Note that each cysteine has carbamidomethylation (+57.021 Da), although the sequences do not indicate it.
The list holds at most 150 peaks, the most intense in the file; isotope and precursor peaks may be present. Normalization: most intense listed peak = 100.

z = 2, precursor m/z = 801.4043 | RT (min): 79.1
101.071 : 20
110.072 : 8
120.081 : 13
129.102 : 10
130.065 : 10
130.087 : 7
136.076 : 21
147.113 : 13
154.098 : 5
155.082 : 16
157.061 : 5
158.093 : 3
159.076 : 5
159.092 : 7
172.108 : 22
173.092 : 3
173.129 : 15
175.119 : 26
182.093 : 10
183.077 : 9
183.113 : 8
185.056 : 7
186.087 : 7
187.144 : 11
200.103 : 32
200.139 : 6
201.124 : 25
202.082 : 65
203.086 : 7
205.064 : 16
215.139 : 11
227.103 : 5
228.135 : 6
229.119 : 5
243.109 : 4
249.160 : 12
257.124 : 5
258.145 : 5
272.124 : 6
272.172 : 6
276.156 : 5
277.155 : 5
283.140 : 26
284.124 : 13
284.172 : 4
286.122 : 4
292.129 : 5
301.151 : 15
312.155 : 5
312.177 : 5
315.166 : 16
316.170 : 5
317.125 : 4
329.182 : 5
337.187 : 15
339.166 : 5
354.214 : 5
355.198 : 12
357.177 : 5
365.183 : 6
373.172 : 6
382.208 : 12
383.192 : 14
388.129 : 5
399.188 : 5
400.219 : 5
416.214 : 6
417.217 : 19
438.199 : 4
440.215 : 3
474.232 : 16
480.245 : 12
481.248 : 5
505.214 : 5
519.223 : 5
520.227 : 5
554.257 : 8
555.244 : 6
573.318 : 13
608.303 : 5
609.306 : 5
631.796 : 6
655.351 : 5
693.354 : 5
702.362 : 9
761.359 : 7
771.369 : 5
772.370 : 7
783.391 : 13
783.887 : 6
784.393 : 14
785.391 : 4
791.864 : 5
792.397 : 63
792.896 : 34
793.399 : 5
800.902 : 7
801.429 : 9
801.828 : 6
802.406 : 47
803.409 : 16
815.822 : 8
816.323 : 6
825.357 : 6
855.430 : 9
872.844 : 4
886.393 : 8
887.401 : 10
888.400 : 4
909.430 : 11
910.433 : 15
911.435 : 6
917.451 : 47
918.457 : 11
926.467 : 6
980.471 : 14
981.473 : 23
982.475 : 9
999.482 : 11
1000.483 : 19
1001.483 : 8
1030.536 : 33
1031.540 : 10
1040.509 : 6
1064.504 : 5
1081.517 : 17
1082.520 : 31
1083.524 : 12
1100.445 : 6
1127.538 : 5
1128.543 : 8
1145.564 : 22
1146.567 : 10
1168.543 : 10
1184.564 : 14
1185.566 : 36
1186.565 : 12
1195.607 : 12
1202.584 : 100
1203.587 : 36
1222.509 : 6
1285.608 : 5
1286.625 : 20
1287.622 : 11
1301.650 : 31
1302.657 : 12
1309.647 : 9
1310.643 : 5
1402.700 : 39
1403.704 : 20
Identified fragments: 417.217 y(4); 573.318 y(5); 702.362 y(6); 917.451 y(8); 1030.536 y(9); 1145.564 y(10); 1202.584 y(11); 1301.650 y(12); 1402.700 y(13); 200.103 b(2); 301.151 b(3); 400.219 b(4); 1128.543 y(10)-NH3; 1184.564 y(11)-H2O; 182.093 b(2)-H2O; 183.077 b(2)-NH3; 283.140 b(3)-H2O; 284.124 b(3)-NH3; 382.208 b(4)-H2O; 383.192 b(4)-NH3; 440.215 b(5)-NH3; 554.257 b(6)-H2O; 555.244 b(6)-NH3; 101.071 a(1); 172.108 a(2); 792.397 parent-H2O++; 155.082 internal PG; 173.092 internal AT; 173.129 internal TV-CO; 183.113 internal TV-H2O; 200.139 internal IN-CO; 201.124 internal TV; 228.135 internal IN; 229.119 internal DI; 258.145 internal TVG; 272.124 internal VGD; 286.122 internal PGM; 329.182 internal INT; 373.172 internal TVGD; 792.896 parent-H2O++ iso1; 793.399 parent-H2O++ iso2; 918.457 y(8) iso1; 1031.540 y(9) iso1; 1146.567 y(10) iso1; 1203.587 y(11) iso1; 1302.657 y(12) iso1; 1403.704 y(13) iso1
ID: QATVGDINTERPGML
Match probability: 99%
Other contenders: none in contention
Modifications: none
Calculated monoisotopic mass: 1600.7879 Da
Precursor mass error: +3.8 ppm
Matched intensity: 45%
Bond coverage: 9 of 14
Protein: Acyl-CoA-binding protein (DBI, P07108)
Location: 34-48
Precursor neutral mass: 1600.794 Da
Order not fixed by the main ion series: Q1-A2, N8-T9, P12-L15
Probable second peptide in the scan: M[+15.9949]GSNLTASEEEFLR (2+, m/z 800.37): 175.119 y(1); 205.064 b(2); 519.223 b(5); 693.354 y(5); 909.430 y(7); 980.471 y(8); 1081.517 y(9)

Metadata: Organism: Homo sapiens. Sample details: material: saliva; clinical group: healthy; fraction: 2. Peptides were fragmented with HCD.